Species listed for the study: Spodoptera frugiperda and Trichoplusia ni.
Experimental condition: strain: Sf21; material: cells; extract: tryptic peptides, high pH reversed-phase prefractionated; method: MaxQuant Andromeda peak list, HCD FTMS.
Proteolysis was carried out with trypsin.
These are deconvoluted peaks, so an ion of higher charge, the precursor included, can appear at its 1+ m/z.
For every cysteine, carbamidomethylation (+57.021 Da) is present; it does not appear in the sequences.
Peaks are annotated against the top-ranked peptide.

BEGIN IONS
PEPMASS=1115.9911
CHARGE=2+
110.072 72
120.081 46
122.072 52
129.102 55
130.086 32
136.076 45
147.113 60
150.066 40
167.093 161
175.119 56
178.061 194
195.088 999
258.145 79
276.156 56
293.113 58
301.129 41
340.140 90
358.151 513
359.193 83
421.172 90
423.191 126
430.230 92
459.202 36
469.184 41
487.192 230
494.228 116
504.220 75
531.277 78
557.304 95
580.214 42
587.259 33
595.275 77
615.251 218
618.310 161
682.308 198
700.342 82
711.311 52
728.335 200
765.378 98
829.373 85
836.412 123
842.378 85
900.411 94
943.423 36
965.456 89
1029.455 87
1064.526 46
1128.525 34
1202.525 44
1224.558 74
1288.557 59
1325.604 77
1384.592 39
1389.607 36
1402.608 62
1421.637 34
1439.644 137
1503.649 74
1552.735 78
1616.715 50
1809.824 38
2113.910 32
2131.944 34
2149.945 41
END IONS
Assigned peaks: y1 +K (147.113), y2 +E (276.156), y3 +M(+15.99) (423.191), y4 +A (494.228), y5 +T (595.275), y6 +S (682.308), y7 +F (829.373), y8 +A (900.411), y9 +E (1029.455), y10 +V (1128.525), y11 +C (1288.557), y12 +T (1389.607), y13 +N (1503.649), y14 +L (1616.715), b2 +GH (195.088), b3 +Y (358.151), b4 +E (487.192), b5 +Q (615.251), b6 +L (728.335), b7 +N (842.378), b8 +T (943.423), b10 +CV (1202.525), b12 +EA (1402.608), y1-H2O (129.102), y1-NH3 (130.086), y2-H2O (258.145), y3-CH4SO (359.193), y4-CH4SO (430.230), y5-CH4SO (531.277), y6-CH4SO (618.310), y7-CH4SO (765.378), y8-CH4SO (836.412), y9-CH4SO (965.456), y10-CH4SO (1064.526), y11-CH4SO (1224.558), y12-CH4SO (1325.604), y13-CH4SO (1439.644), y14-CH4SO (1552.735), y16-CH4SO (1809.824), b3-H2O (340.140), b4-H2O (469.184), b6-NH3 (711.311), b12-H2O (1384.592), a2 (167.093), a4 (459.202), a5 (587.259), a6 (700.342), internal YE (293.113), internal HY (301.129), internal YEQ (421.172), immonium H (110.072), immonium F (120.081), immonium Y (136.076)
Potential peptides:
1. GHYEQLNTCVEAFSTAM(+15.99)EK [99%]
Chemical formula: C94H143N25O34S2; Calculated monoisotopic mass: 2229.9671 Da; Precursor mass error: +0.3 ppm; Intensity explained: 89%; Bonds covered: 17 of 18; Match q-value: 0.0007; Neutral mass: 2229.968 Da; Residues whose order the peaks leave open: G1-H2